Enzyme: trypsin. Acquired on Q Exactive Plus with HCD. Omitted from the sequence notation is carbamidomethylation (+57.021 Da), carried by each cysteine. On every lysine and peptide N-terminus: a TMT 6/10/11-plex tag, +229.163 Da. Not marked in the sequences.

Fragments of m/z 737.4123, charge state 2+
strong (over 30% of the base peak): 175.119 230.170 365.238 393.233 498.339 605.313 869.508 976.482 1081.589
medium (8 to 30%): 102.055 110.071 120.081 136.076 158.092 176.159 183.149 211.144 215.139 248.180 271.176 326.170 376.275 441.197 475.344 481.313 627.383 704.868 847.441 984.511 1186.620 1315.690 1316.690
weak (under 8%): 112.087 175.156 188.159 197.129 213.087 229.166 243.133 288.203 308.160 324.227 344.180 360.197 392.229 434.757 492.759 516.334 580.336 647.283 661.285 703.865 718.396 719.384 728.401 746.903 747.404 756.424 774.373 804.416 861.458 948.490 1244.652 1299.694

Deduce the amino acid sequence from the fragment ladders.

A neutral mass of 1472.810 Da follows from the precursor at m/z 737.4123 with charge 2+.

Stepping through the y ions from the C-terminus, beginning from water plus a proton (19.018):
y1 175.119: +156.101 = R
y2 288.203: +113.084 = L/I
y4 498.339: +210.136 = a gap (could be L/I + P, in either order)
y5 627.383: +129.044 = E
y6 756.424: +129.041 = E
y7 869.508: +113.084 = L/I
y9 1081.589: +212.081 = a gap (could be D + P, in either order)
Last y ion to whole peptide (MH+): 392.23 = Y with the terminal +229.16

b series, reading in from the N-terminus, initial value a proton (1.007):
b1 393.233: +392.226 = Y with the terminal +229.16
b3 605.313: +212.080 = a gap (could be D + P, in either order)
b4 718.396: +113.083 = L/I
b5 847.441: +129.045 = E
b6 976.482: +129.041 = E
b8 1186.620: +210.138 = a gap (could be L/I + P, in either order)
b9 1299.694: +113.074 = L/I
From the end of the b ladder to the whole peptide (MH+, less water): 156.11 = R

Reading, N- to C-terminus: Y[212.080 Da]LEE[210.138 Da]LR (unresolved stretches are given as masses). Leu and Ile weigh the same, so both are written L.

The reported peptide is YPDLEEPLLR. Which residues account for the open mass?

212.080: PD, 212.080 by calculation
210.138: PL, 210.137 by calculation
Whole peptide: calculated 1472.808 Da, measured 1472.810.

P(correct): 0.99
Peak annotations: whole tag = 230.17; b1 = 393.23; y9 = 1081.59; y1 = 175.12; y4 = 498.34; a1 = 365.24; b3 = 605.31; y7 = 869.51; b6 = 976.48; Imm-Y = 136.08; b5 = 847.44; y5 = 627.38; int(PL-CO) = 183.15; int(PL) = 211.14; int(PDL) = 326.17; y2-NH3 = 271.18; int(LE-CO) = 215.14; y4-NH3 = 481.31; b8 = 1186.62; Imm-E = 102.06; y1-NH3 = 158.09; b4 = 718.40; int(LE) = 243.13; b9 = 1299.69; y2 = 288.20; a6 = 948.49; int(PD) = 213.09; int(PLL) = 324.23; Imm-R-NH3 = 112.09; precursor-H2O(2+) = 728.40; y6 = 756.42